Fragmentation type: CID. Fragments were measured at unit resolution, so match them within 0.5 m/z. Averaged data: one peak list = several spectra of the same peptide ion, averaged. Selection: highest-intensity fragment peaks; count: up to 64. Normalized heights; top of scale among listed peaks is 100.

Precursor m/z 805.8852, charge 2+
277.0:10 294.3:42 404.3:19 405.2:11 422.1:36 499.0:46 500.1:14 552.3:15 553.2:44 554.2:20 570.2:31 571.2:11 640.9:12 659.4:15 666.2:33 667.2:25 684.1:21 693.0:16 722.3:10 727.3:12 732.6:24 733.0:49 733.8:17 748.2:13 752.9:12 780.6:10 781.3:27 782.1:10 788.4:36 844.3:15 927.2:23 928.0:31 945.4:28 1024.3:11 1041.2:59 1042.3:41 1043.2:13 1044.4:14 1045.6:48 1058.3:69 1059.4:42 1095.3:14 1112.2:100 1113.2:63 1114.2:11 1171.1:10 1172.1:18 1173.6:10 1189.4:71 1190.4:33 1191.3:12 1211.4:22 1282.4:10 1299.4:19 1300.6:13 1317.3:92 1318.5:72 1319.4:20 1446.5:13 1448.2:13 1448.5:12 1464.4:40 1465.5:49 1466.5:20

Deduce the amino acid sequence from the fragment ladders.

The precursor, m/z 805.8852 with charge state 2+, has neutral mass 1609.756 Da.

We read the y series from the C-terminus, starting from water plus a proton (19.018):
y 422.1: +403.1 = unidentified residues
y 553.2: +131.1 = M
y 666.2: +113.0 = L/I
y 927.2: +261.0 = maybe F + N, or M(+15.99) + N; order not shown
y 1041.2: +114.0 = N
y 1112.2: +71.0 = A
y 1211.4: +99.2 = V
y 1282.4: +71.0 = A
Delta (MH+ - last y): 328.4 = unidentified residues

b ladder as read from the N-terminus, with a proton (1.007) as the base:
b 499.0: +498.0 = unidentified residues
b 570.2: +71.2 = A
b 684.1: +113.9 = N
b 945.4: +261.3 = maybe F + N, or M(+15.99) + N; order not shown
b 1058.3: +112.9 = L/I
b 1189.4: +131.1 = M
b 1317.3: +127.9 = K/Q
b 1464.4: +147.1 = F
MH+ - H2O - last b ion: 128.4 = K/Q

Together the steps give [gap 328.4]AVAN[gap 261.3]LM(K/Q)F(K/Q), with each open stretch written as its mass. Any L could be I.

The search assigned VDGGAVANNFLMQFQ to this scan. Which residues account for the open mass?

The gap of 328.4 is VDGG, calculated 328.138.
The gap of 261.3 is NF, calculated 261.111.
Calculated mass 1609.756 Da; observed 1609.756 Da.

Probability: 99%
Peak assignments: y3 = 422.1, y4 = 553.2, y5 = 666.2, y7 = 927.2, y8 = 1041.2, y9 = 1112.2, y10 = 1211.4, y11 = 1282.4, b6 = 499.0, b7 = 570.2, b8 = 684.1, b10 = 945.4, b11 = 1058.3, b12 = 1189.4, b13 = 1317.3, b14 = 1464.4, y2-17 = 277.0, y8-17 = 1024.3, y9-17 = 1095.3, b9-17 = 781.3, b13-18 = 1299.4, b14-18 = 1446.5, b6 13C = 500.1, y4 13C = 554.2, b7 13C = 571.2, y8 13C = 1042.3, b11 13C = 1059.4, y9 13C = 1113.2, b12 13C = 1190.4, b13-18 13C = 1300.6, b13 13C = 1318.5